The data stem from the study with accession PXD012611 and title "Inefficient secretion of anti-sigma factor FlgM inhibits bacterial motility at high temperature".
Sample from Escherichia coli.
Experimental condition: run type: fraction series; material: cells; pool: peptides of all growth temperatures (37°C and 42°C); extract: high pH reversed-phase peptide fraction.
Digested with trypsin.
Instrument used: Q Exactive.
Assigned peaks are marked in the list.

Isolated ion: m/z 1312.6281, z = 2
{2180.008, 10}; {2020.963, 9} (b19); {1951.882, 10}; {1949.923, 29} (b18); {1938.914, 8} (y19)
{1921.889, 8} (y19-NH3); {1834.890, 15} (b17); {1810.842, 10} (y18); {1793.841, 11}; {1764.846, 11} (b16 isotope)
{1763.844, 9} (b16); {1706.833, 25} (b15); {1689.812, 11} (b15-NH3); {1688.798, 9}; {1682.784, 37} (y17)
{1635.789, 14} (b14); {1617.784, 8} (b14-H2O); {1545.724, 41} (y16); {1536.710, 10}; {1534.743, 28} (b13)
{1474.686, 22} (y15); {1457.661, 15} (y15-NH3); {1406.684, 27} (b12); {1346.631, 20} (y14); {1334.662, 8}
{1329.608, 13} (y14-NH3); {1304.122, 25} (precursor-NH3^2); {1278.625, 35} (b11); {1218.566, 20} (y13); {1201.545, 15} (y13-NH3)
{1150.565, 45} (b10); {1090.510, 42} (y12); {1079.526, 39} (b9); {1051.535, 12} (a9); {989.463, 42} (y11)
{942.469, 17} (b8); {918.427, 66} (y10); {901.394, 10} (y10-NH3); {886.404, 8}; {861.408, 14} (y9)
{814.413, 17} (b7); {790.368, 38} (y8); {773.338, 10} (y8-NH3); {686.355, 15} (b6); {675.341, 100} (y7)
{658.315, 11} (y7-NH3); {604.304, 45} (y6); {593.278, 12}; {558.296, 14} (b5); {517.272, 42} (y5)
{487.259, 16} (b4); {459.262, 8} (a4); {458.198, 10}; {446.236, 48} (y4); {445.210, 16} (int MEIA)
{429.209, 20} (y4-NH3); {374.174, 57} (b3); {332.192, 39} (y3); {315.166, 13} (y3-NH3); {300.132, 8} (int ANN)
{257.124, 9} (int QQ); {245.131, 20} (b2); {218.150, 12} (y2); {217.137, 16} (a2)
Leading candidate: LMEIAQQQHAQQQTAGADASANNAK, secure
PTMs: none
Formula: C106H174N36O40S
Calculated mass: 2623.2409 Da
Explained intensity: 94%
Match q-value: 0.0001
Protein match: Chaperone protein DnaK (dnaK, P0A6Z0)
Residues: 598-622
Neutral mass: 2623.242 Da